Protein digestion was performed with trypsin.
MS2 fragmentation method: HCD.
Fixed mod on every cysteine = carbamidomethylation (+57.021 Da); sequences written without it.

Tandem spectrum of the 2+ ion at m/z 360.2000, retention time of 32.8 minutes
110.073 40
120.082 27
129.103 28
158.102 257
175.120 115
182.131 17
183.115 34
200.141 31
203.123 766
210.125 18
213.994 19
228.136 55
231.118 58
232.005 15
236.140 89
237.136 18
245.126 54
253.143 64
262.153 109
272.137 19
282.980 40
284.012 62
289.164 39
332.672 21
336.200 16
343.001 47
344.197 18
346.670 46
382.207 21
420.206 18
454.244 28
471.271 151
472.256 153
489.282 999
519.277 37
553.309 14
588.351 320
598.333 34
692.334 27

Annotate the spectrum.
175.120 (y1), 262.153 (y2), 489.282 (y4), 588.351 (y5), 231.118 (b2), 245.126 (y2-NH3), 344.197 (y3-NH3), 471.271 (y4-H2O), 472.256 (y4-NH3), 236.140 (y4-H2O++), 203.123 (a2), 200.141 (VQ-CO internal), 228.136 (VQ internal)

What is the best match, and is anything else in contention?
MVQVSR (0.90)

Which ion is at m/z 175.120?
You are looking at y1 at m/z 175.120, which corresponds to the last residue (R), charge 1+.